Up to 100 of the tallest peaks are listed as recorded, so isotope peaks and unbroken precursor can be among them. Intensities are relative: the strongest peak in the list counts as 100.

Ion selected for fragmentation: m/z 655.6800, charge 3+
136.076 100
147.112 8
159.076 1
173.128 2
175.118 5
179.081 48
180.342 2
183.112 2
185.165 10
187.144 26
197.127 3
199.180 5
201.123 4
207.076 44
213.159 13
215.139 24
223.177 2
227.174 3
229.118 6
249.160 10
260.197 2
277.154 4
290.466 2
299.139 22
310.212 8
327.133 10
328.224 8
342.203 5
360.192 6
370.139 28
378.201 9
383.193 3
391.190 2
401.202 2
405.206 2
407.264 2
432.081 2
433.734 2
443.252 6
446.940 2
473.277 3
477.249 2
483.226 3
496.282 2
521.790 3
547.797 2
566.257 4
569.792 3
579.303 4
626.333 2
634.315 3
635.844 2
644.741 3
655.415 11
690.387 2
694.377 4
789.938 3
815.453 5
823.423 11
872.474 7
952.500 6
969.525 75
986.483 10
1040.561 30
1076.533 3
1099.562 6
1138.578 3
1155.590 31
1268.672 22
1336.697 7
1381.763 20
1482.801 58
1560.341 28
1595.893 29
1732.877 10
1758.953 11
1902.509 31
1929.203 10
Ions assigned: 147.11: y1, 260.20: y2, 407.26: y3, 815.45: y6, 872.47: y7, 969.53: y8, 1040.56: y9, 1155.59: y10, 1268.67: y11, 1381.76: y12, 1482.80: y13, 1595.89: y14, 1758.95: y15, 207.08: b1, 370.14: b2, 483.23: b3, 952.50: y8-NH3, 626.33: y11-NH3++, 789.94: y14-NH3++, 566.26: b4-H2O, 179.08: a1, 187.14: IT-CO internal, 197.13: IT-H2O internal, 199.18: II-CO internal, 201.12: ID-CO internal, 215.14: IT internal, 227.17: II internal, 229.12: ID internal, 249.16: YI-CO internal, 277.15: YI internal, 310.21: ITI-H2O internal, 328.22: ITI internal, 342.20: IID internal, 360.19: YIT-H2O internal, 378.20: YIT internal, 443.25: TIID internal, 136.08: Y immonium
Plausible peptides:
#1 (carb)-YYITIIDAPGHRDFIK (85%)
PTMs: carbamylation on the N-terminus; Formula: C92H137N23O25; Theoretical neutral mass: 1964.0156 Da; Mass error: +1.3 ppm; Cleavages seen: 13 of 15; Precursor neutral mass: 1964.018 Da; Residues the ladder does not order: H11-D13

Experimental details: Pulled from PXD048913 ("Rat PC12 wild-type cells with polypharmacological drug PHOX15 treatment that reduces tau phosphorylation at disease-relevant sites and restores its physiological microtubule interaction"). This sample is of Rattus norvegicus origin. Digestion was done with trypsin. MS/MS acquired on Q Exactive.